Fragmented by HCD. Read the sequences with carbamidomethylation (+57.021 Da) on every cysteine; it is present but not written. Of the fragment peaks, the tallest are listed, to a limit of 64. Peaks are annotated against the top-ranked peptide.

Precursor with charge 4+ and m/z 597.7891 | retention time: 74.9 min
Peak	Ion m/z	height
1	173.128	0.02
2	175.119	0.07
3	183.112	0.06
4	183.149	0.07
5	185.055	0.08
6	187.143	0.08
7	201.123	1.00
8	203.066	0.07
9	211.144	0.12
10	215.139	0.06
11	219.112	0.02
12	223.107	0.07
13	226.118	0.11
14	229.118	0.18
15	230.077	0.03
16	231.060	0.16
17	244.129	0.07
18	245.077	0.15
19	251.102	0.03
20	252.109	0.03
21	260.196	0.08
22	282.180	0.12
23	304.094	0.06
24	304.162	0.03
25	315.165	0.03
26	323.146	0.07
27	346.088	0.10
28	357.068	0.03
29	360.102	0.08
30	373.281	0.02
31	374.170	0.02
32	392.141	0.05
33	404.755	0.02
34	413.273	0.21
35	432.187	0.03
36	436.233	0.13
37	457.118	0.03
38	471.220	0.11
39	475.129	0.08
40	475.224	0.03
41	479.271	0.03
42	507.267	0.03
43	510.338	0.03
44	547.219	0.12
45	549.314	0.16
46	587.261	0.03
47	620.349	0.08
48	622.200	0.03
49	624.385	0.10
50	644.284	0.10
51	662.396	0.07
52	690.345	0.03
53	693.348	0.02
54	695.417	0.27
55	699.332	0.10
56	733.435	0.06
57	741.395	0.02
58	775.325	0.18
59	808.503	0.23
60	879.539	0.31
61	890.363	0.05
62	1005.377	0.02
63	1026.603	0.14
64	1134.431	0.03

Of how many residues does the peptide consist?
21 residues long.

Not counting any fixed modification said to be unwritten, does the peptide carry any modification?
Negative.

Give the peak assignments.
187.143 y3^2
201.123 a2
203.066 internal-DD-28
219.112 internal-FA
229.118 b2
231.060 internal-DD
244.129 internal-DK
245.077 internal-DE
252.109 internal-NH
260.196 y2
304.094 internal-DGM
323.146 internal-ANH
346.088 internal-DDD
360.102 internal-DDE
373.281 y3
392.141 internal-DEF
404.755 y7^2
432.187 internal-KDGM
475.129 internal-DDDE
510.338 y4
587.261 b5
624.385 y5
644.284 b6
693.348 y12^2
695.417 y6
775.325 b7
808.503 y7
879.539 y8
1026.603 y9

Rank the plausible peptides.
DIDKDGMLDDDEFALANHLIK, very strong, 99%

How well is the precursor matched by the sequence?
That is an error of -1.8 ppm, since the calculated m/z is 597.7901.

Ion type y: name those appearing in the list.
y2, y3, y4, y5, y6, y7, y8, y9 and y12.